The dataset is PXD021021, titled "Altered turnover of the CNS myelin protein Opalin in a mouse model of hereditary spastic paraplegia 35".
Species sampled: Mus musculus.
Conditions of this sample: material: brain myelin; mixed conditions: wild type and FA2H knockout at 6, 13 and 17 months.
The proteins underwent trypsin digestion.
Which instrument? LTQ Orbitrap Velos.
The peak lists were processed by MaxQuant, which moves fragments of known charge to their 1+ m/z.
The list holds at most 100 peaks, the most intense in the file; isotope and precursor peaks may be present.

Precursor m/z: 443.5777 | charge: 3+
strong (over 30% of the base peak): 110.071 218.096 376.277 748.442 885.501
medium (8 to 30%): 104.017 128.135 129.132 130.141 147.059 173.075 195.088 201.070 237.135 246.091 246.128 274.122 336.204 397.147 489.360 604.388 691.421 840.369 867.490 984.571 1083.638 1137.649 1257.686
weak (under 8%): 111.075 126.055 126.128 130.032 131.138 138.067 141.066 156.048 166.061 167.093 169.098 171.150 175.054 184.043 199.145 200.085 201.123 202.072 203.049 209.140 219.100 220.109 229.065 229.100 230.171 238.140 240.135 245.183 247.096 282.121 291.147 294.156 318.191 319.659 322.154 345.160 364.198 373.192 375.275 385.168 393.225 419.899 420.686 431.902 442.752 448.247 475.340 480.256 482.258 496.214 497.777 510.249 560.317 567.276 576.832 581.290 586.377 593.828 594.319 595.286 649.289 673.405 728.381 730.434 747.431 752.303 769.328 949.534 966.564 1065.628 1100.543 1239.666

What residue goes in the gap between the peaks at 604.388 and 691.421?
Spacing 87.033 -> serine (S), residue mass 87.032.

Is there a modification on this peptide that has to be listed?
Yes. Modification list: propionamide on C2 and a TMT 6/10/11-plex tag on K10.

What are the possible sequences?
AC(+71.04)VVHGSDLK(+229.16), confident

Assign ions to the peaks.
376.277 y(1), 489.360 y(2), 245.183 y(2)++, 604.388 y(3), 691.421 y(4), 748.442 y(5), 885.501 y(6), 984.571 y(7), 1083.638 y(8), 1257.686 y(9), 419.899 y(9)+++, 246.091 b(2), 345.160 b(3), 581.290 b(5), 291.147 b(5)++, 319.659 b(6)++, 840.369 b(8), 420.686 b(8)++, 586.377 y(3)-H2O, 673.405 y(4)-H2O, 730.434 y(5)-H2O, 867.490 y(6)-H2O, 966.564 y(7)-H2O, 1065.628 y(8)-H2O, 1239.666 y(9)-H2O, 218.096 a(2), 167.093 int HG-CO, 171.150 int VV-CO, 195.088 int HG, 199.145 int VV, 209.140 int VH-CO, 237.135 int VH, 246.128 int C(+71.04)V-CO, 274.122 int C(+71.04)V, 282.121 int HGS, 294.156 int VHG, 336.204 int VVH, 373.192 int C(+71.04)VV, 393.225 int VVHG, 397.147 int HGSD, 510.249 int C(+71.04)VVH, 110.071 imm(H), 230.171 tag ion, 126.128 reporter ion, 128.135 reporter ion, 129.132 reporter ion, 130.141 reporter ion, 131.138 reporter ion, 111.075 imm(H) isotope, 219.100 a(2) isotope, 238.140 int VH isotope, 247.096 b(2) isotope